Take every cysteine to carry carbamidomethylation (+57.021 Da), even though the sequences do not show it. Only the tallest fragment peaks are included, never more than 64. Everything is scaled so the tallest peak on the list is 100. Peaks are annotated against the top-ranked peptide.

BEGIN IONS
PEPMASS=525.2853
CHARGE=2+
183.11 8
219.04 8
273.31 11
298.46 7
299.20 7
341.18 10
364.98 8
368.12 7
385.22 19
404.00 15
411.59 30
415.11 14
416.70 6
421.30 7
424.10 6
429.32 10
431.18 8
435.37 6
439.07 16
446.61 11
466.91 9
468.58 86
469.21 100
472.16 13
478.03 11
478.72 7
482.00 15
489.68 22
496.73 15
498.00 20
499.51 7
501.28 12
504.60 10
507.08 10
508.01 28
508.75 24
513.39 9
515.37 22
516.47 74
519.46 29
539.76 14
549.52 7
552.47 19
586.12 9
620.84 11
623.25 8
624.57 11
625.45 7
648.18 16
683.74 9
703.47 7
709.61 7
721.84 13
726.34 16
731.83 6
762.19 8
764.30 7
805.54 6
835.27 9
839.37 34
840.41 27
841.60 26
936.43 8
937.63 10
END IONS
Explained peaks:
ion	m/z
y3 +PPK	341.18
y5 +PN	552.47
y6 +A	623.25
y8 +SE	839.37
y9 +P	936.43
y9 2+	469.21
a2	183.11
p-H2O 2+	516.47
Best candidate: IPSEAPNPPK (very high)
Monoisotopic mass: 1048.5553 Da
Precursor error: +0.7 ppm
Explained intensity: 25%
Protein's organism: Ceratopteris richardii
Stretches of unproven order: S3-E4, P6-N7, P8-K10

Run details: Organism of origin: Ceratopteris richardii. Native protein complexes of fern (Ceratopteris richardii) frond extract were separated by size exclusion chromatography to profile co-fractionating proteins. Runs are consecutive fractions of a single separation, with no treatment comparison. Sample details: run type: fraction series; material: frond extract; extract: native extract, size exclusion chromatography. The digest was prepared with trypsin. Note that the instrument was Orbitrap Fusion. The fragment scans are low resolution (about ±0.5 m/z).